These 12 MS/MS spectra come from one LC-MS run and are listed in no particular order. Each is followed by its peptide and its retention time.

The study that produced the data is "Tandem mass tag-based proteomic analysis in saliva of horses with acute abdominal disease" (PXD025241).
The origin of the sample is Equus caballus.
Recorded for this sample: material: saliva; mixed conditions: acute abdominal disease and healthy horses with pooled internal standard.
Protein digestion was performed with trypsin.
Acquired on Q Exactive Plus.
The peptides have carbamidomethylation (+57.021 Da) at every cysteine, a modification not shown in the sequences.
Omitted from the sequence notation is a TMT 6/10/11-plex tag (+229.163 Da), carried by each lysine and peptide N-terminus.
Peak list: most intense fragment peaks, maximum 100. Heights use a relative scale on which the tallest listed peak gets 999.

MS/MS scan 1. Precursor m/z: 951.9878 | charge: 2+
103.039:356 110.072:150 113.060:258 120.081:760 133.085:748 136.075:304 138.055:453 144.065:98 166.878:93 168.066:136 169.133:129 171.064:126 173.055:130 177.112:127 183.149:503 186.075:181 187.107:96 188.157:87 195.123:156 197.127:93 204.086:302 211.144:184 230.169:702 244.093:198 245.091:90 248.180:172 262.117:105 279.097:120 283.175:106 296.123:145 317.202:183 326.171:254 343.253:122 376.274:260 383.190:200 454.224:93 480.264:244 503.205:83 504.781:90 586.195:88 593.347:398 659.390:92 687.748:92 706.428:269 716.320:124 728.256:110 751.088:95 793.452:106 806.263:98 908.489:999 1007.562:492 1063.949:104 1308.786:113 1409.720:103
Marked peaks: y2 +NY (296.123); b1 +S (317.202); b2 +Y (480.264); b3 +L (593.347); b4 +L (706.428); b5 +S (793.452); b6 +D (908.489); b7 +V (1007.562); y2-NH3 (279.097); DGA internal (244.093); PID internal (326.171); PIDG internal (383.190); imm. F (120.081); imm. Y (136.075); whole tag (230.169)
Proposed peptide: SYLLSDVPIDGAFNY - almost certain, 99%
Retention time: 118.6 min

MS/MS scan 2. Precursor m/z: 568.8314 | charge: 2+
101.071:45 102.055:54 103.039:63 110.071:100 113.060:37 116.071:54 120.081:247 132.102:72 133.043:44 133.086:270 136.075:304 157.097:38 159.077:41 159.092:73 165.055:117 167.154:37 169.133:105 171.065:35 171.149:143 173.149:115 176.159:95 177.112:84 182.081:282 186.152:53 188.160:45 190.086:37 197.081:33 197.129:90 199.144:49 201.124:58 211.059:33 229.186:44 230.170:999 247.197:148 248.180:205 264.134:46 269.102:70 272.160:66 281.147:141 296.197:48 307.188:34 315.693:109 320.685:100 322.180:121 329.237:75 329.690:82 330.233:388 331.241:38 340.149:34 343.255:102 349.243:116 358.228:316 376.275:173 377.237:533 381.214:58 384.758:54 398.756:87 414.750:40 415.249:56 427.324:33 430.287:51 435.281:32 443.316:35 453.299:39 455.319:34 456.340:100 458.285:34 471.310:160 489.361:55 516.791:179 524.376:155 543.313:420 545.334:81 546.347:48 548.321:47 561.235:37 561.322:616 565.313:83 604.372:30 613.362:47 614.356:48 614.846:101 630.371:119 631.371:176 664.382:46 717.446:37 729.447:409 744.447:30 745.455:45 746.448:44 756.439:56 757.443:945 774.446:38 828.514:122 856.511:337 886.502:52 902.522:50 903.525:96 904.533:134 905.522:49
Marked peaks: y1 +Y (182.081); y2 +V (281.147); b1 +F (377.237); b3 +PS (561.322); b5 +PV (757.443); b6 +V (856.511); b3-H2O (543.313); a1 (349.243); a5 (729.447); a6 (828.514); PVV internal (296.197); PSPV internal (381.214); imm. F (120.081); imm. Y (136.075); whole tag (230.170)
Proposed peptide: FPSPVVVY - highly likely, 95%
Retention time: 106.1 min

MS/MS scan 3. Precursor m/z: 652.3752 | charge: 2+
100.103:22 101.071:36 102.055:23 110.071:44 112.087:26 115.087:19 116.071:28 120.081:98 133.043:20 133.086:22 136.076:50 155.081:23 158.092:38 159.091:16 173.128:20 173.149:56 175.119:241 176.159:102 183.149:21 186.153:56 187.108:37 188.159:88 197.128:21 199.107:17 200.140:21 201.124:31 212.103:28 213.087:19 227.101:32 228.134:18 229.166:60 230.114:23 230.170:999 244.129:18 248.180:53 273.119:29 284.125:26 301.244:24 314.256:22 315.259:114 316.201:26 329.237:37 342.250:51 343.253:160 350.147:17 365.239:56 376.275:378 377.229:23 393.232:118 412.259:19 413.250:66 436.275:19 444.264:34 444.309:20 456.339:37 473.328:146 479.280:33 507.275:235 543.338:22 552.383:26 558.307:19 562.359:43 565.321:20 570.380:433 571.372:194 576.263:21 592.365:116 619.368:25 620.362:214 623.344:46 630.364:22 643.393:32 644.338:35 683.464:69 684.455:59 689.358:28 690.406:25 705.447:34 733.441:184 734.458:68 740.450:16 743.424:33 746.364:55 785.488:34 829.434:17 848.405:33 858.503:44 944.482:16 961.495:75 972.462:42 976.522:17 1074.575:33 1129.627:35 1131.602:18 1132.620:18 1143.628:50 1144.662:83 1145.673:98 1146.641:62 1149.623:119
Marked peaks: y1 +R (175.119); y7 (848.405); y8 +I (961.495); b1 +I (343.253); b2 +I (456.339); b3 +D (571.372); b4 +L (684.455); b5 +T (785.488); b8 +QTD (1129.627); y1-NH3 (158.092); y2-NH3 (273.119); y8-NH3 (944.482); a1 (315.259); imm. Q (101.071); imm. R-NH3 (112.087); whole tag (230.170)
Proposed peptide: IIDLTQTDR - almost certain, 98%
Retention time: 83.7 min

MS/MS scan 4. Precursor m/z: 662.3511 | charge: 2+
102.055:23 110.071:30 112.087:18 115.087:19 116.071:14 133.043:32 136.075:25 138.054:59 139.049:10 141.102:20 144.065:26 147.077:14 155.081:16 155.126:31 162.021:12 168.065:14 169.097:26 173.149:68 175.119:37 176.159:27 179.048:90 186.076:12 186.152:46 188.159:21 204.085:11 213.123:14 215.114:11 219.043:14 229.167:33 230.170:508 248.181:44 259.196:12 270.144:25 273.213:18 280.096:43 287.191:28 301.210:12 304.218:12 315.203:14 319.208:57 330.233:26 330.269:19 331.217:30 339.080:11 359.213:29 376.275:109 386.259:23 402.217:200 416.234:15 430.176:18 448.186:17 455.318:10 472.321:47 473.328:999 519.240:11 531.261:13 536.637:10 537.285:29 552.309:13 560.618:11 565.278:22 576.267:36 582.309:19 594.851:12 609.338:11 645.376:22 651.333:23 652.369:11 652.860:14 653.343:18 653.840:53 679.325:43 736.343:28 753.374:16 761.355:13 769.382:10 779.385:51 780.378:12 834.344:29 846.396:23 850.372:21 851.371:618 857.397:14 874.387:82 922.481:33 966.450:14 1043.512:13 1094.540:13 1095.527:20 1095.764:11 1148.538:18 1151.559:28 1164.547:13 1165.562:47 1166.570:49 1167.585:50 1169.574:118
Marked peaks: y1 +K (376.275); y2 +P (473.328); y4 +GD (645.376); y6 +YN (922.481); b1 +G (287.191); b2 +D (402.217); b3 +Y (565.278); b4 +N (679.325); b5 +G (736.343); b6 +D (851.371); y2-H2O (455.318); b6-NH3 (834.344); a1 (259.196); a3 (537.285); a4 (651.333); p-H2O(2+) (653.343); p-NH3(2+) (653.840); imm. Y (136.075); whole tag (230.170)
Proposed peptide: GDYNGDPK - almost certain, 99%
Retention time: 56.0 min

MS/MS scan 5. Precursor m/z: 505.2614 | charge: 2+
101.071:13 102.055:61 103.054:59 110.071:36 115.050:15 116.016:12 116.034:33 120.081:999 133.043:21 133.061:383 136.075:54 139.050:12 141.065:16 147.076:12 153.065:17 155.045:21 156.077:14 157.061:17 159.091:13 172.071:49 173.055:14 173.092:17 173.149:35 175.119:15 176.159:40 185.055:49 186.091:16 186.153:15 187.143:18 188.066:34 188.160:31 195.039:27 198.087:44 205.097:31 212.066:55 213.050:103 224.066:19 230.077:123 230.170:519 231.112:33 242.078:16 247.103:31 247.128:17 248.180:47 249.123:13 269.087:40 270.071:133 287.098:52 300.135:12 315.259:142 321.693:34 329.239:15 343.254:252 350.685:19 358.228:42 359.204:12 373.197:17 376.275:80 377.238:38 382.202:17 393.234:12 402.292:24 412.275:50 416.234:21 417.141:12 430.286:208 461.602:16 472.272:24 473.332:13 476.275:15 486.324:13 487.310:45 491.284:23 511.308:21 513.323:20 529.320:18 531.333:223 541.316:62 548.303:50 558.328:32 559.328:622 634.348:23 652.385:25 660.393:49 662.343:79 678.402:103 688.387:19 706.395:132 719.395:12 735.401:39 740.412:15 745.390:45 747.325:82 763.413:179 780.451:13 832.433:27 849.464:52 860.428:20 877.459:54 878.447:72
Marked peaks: y1 +N (133.061); y2 +N (247.103); b1 +I (343.254); b2 +S (430.286); b3 +E (559.328); b4 +F (706.395); b5 +G (763.413); b6 +N (877.459); y1-H2O (115.050); y1-NH3 (116.034); y2-NH3 (230.077); y3-NH3 (287.098); b2-H2O (412.275); b3-H2O (541.316); b4-H2O (688.387); b6-NH3 (860.428); a1 (315.259); a2 (402.292); a3 (531.333); a4 (678.402); a6 (849.464); GN internal (172.071); FG internal (205.097); imm. E (102.055); imm. F (120.081); whole tag (230.170)
Proposed peptide: ISEFGNN - almost certain, 98%
Retention time: 78.1 min

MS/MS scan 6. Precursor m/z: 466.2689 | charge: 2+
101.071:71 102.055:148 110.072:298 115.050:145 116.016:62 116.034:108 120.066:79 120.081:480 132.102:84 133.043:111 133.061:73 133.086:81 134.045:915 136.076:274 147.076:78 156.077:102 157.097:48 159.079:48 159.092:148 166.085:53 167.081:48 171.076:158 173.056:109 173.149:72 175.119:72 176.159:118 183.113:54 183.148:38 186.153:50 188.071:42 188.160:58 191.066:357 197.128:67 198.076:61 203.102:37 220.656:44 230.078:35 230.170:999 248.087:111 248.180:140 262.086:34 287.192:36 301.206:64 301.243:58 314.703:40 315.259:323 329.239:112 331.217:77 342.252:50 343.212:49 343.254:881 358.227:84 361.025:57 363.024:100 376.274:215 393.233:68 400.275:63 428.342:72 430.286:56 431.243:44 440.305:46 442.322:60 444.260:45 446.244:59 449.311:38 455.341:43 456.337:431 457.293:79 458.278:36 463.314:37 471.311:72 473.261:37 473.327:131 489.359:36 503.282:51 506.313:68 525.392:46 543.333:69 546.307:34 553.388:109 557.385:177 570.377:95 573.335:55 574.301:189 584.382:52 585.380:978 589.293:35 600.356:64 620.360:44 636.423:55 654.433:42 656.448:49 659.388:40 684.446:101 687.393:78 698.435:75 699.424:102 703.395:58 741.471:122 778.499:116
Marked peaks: y1 +D (134.045); y2 +G (191.066); y3 +G (248.087); b1 +L (343.254); b2 +L (456.337); b3 +E (585.380); b4 +V (684.446); b5 +G (741.471); y1-H2O (116.034); y2-H2O (173.056); y3-H2O (230.078); a1 (315.259); a2 (428.342); a3 (557.385); imm. E (102.055); whole tag (230.170)
Proposed peptide: LLEVGGD - highly likely, 95%
Retention time: 92.2 min

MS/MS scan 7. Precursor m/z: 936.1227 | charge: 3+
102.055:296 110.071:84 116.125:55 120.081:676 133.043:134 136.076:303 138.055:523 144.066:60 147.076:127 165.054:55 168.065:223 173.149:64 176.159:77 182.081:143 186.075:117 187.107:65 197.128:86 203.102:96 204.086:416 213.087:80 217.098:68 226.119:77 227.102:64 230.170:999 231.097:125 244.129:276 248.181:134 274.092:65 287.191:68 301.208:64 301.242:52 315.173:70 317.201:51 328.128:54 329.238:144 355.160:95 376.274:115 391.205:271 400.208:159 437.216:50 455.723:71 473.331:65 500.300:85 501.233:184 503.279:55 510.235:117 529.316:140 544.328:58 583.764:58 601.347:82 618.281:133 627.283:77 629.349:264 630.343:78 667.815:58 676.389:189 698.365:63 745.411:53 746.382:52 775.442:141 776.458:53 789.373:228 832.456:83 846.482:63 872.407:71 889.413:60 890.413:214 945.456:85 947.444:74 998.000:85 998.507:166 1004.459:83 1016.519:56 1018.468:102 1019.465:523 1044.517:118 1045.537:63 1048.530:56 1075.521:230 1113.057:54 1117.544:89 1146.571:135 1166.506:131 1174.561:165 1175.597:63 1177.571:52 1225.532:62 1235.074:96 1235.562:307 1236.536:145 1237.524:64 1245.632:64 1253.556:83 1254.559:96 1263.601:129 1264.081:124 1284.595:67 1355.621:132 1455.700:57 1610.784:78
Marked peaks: y1 +Y (182.081); y9 (1284.595); y10 +A (1355.621); b1 +V (329.238); b3 +NG (500.300); b4 +E (629.349); b5 +C (789.373); b6 +T (890.413); b7 +E (1019.465); b8 +F (1166.506); b9 +S (1253.556); b14(2+) (998.000); b15(2+) +T (1048.530); b16(2+) +E (1113.057); b17(2+) +E (1177.571); b18(2+) +D (1235.074); b19(2+) +G (1263.601); b6-H2O (872.407); b9-H2O (1235.562); b9-NH3 (1236.536); a1 (301.242); a4 (601.347); ADK internal (544.328); imm. E (102.055); imm. F (120.081); imm. C(cam) (133.043); imm. Y (136.076); whole tag (230.170); b14(2+) M+1 (998.507); b9 M+1 (1254.559)
Proposed peptide: VNGECTEFSVVADKTEEDGVY - almost certain, 99%
Retention time: 95.3 min

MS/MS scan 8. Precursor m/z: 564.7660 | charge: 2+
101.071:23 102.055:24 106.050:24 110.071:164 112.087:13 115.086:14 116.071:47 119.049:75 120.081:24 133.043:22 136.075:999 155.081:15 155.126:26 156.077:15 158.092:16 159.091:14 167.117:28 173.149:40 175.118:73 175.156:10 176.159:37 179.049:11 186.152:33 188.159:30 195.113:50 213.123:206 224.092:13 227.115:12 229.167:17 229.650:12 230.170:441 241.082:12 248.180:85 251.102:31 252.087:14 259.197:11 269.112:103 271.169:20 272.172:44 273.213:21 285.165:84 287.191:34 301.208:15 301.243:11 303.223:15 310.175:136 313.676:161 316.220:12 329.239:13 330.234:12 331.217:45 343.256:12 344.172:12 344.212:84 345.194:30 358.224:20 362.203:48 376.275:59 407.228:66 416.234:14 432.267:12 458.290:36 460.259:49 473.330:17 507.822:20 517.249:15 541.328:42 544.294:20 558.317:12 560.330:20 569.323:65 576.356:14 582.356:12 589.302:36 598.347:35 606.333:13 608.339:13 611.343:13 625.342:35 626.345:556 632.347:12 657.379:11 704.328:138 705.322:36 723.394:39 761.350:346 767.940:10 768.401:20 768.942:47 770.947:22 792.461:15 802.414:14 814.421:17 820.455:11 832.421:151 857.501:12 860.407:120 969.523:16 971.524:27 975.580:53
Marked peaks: y1 +S (106.050); y2 +Y (269.112); b1 +T (331.217); b2 +E (460.259); b3 +E (589.302); b4 +D (704.328); b5 +G (761.350); y2-H2O (251.102); a1 (303.223); a2 (432.267); imm. E (102.055); imm. Y (136.075); whole tag (230.170)
Proposed peptide: TEEDGVYS - almost certain, 99%
Retention time: 63.9 min

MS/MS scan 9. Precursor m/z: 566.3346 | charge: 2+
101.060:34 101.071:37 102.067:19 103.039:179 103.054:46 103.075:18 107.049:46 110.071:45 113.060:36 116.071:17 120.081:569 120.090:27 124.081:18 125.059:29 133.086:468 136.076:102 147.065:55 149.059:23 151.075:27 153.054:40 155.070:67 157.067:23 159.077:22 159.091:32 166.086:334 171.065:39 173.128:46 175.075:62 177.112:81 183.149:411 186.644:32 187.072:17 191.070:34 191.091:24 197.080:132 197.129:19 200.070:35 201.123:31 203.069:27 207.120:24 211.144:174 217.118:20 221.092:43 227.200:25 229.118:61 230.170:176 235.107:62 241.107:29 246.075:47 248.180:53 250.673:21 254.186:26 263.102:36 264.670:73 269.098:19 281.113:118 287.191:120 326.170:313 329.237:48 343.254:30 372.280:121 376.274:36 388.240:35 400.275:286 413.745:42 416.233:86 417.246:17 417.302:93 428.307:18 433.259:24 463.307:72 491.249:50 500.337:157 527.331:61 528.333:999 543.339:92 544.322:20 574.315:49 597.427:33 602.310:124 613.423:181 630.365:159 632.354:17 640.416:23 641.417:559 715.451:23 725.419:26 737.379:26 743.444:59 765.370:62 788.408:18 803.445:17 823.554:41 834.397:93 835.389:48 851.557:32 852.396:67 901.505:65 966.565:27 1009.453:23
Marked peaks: y1 +F (166.086); y2 +D (281.113); y4 +PL (491.249); b1 +G (287.191); b2 +I (400.275); b3 +Q (528.333); b4 +L (641.417); b6 +PL (851.557); y2-H2O (263.102); a2 (372.280); a3 (500.337); a4 (613.423); a6 (823.554); PLD internal (326.170); imm. Q (101.071); imm. F (120.081); whole tag (230.170)
Proposed peptide: GIQLPLDF - almost certain, 98%
Retention time: 118.9 min

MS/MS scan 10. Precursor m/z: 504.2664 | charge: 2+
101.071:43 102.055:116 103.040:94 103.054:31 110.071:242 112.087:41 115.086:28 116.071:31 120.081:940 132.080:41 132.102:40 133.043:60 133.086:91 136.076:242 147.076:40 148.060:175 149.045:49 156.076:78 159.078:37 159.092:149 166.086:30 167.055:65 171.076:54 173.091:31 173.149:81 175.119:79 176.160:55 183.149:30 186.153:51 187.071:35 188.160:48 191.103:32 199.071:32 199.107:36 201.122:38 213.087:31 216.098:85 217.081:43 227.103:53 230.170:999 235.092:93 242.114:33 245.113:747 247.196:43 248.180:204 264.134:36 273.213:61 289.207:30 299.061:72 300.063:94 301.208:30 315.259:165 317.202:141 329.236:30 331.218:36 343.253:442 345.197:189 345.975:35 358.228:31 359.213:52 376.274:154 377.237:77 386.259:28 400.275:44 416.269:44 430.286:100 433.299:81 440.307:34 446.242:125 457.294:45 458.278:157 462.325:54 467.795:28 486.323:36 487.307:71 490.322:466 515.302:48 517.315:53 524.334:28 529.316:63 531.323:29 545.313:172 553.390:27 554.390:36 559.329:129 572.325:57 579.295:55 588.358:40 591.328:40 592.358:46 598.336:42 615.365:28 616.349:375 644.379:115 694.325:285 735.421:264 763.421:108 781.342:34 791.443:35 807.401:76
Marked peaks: y1 +E (148.060); y2 +P (245.113); b1 +D (345.197); b2 +L (458.278); b3 +T (559.329); b4 +G (616.349); b5 +F (763.421); y2-H2O (227.103); b4-H2O (598.336); a1 (317.202); a2 (430.286); a4 (588.358); a5 (735.421); imm. E (102.055); imm. F (120.081); whole tag (230.170)
Proposed peptide: DLTGFPE - almost certain, 98%
Retention time: 91.6 min

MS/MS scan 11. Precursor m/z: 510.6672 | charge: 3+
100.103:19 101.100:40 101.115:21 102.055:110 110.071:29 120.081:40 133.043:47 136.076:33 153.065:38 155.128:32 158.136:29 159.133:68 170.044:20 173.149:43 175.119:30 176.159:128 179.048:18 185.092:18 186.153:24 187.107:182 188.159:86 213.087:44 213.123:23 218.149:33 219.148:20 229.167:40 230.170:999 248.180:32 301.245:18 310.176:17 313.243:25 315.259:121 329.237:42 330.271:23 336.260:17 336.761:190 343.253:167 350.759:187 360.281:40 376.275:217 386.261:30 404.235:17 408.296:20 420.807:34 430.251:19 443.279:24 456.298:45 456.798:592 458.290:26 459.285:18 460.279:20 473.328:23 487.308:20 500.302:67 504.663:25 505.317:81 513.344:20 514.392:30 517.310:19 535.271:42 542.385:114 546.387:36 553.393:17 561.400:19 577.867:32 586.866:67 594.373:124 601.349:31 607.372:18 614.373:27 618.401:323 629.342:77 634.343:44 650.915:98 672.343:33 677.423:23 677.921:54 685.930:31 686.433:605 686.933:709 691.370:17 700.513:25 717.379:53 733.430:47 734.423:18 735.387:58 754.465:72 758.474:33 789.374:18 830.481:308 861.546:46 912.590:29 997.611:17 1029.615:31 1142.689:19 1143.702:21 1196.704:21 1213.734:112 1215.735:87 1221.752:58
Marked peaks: y1 +K (376.275); y2 +E (505.317); y3 +L (618.401); y4 +D (733.430); y5 +P (830.481); y6(2+) +K (594.373); b1 +L (343.253); b2 +K (700.513); b2(2+) (350.759); b4 +PD (912.590); b4(2+) (456.798); b5(2+) +L (513.344); b6(2+) +E (577.867); y2-H2O (487.308); a1 (315.259); p-H2O(3+) (504.663); imm. E (102.055); whole tag (230.170)
Proposed peptide: LKPDLEK - almost certain, 99%
Retention time: 77.7 min

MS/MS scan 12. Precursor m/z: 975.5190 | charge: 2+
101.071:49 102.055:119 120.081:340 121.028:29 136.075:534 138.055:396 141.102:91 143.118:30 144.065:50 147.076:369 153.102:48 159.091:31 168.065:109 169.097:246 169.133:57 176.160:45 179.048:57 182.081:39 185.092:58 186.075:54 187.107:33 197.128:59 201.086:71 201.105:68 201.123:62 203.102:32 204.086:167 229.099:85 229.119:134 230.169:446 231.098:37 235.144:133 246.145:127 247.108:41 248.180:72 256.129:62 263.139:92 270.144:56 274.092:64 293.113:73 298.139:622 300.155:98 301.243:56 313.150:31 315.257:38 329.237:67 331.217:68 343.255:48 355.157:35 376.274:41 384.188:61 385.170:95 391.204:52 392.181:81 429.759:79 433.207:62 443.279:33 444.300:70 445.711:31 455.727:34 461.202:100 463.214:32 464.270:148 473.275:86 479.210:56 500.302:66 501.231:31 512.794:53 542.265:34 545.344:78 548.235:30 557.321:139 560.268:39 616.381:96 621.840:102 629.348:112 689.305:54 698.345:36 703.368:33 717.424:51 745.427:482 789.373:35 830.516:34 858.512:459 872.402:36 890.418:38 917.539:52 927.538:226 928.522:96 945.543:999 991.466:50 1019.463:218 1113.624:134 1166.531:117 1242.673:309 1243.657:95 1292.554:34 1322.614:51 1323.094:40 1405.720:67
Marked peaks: y1 +Q (147.076); y2 +V (246.145); b1 +T (331.217); b2 +I (444.300); b3 +T (545.344); b4 +A (616.381); b5 +E (745.427); b6 +L (858.512); b7 +S (945.543); b9 +PA (1113.624); b10 +E (1242.673); y2-NH3 (229.119); y3-NH3 (300.155); y8-H2O (890.418); b7-H2O (927.538); a6 (830.516); SPA internal (256.129); PAE internal (298.139); SPAE internal (385.170); EYV internal (392.181); PAEY internal (461.202); AEYV internal (463.214); PAEYV internal (560.268); imm. Q (101.071); imm. E (102.055); imm. Y (136.075); whole tag (230.169)
Proposed peptide: TITAELSPAEYVEAVQ - almost certain, 99%
Retention time: 105.3 min